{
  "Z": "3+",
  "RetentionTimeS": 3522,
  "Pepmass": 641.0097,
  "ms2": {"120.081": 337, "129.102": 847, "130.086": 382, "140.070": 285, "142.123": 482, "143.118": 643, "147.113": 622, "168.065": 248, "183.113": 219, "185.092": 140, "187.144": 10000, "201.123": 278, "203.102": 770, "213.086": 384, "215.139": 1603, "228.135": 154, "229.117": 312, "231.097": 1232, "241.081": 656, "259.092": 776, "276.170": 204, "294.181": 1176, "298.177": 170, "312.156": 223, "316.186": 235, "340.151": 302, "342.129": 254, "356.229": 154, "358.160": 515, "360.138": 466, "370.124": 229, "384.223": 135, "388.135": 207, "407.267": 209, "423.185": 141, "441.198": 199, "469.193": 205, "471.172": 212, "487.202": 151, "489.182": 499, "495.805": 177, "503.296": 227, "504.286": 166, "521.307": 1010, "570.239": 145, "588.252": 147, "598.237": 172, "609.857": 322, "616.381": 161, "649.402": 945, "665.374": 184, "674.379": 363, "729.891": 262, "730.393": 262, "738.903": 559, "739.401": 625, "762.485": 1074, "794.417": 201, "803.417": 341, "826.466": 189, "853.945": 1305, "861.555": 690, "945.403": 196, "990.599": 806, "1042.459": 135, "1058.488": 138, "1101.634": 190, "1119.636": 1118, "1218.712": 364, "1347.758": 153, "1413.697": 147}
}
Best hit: TLTEEEVEEVLKNIFK
Chance of being right: 99%
Close rivals: none in contention
Formula: C86H141N19O30
Calculated mass: 1920.0092 Da
Mass error: -1.0 ppm
Matched intensity: 89%
Backbone bonds with an ion: 14 of 15
Order not shown by the fragments: T1-L2
Annotation: Imm-F at 120.081, y1-H2O at 129.102, y1-NH3 at 130.086, y1 at 147.113, a2 at 187.144, internal EV-CO at 201.123, internal TE-CO at 203.102, internal TE-H2O at 213.086, b2 at 215.139, internal NI at 228.135, internal EV at 229.117, internal TE at 231.097, internal EE-H2O at 241.081, internal EE at 259.092, y2-H2O at 276.170, y2 at 294.181, b3-H2O at 298.177, b3 at 316.186, internal EEV-H2O at 340.151, internal TEE-H2O at 342.129, internal LKN at 356.229, internal EEV at 358.160, internal TEE at 360.138, internal EEE-H2O at 370.124, internal EEE at 388.135, y3 at 407.267, internal EEEV at 487.202, internal TEEE at 489.182, y8++ at 495.805, y4-H2O at 503.296, y4-NH3 at 504.286, y4 at 521.307, y10++ at 609.857, y5 at 649.402, y11-H2O++ at 665.374, y11++ at 674.379, y12-H2O++ at 729.891, y12-NH3++ at 730.393, y12++ at 738.903, y12++ iso1 at 739.401, y6 at 762.485, y13-H2O++ at 794.417, y13++ at 803.417, y14++ at 853.945, y7 at 861.555, y8 at 990.599, b9-H2O at 1042.459, y9-H2O at 1101.634, y9 at 1119.636, y10 at 1218.712, y11 at 1347.758

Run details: The biological source of the sample is Homo sapiens. Precursors were fragmented using HCD.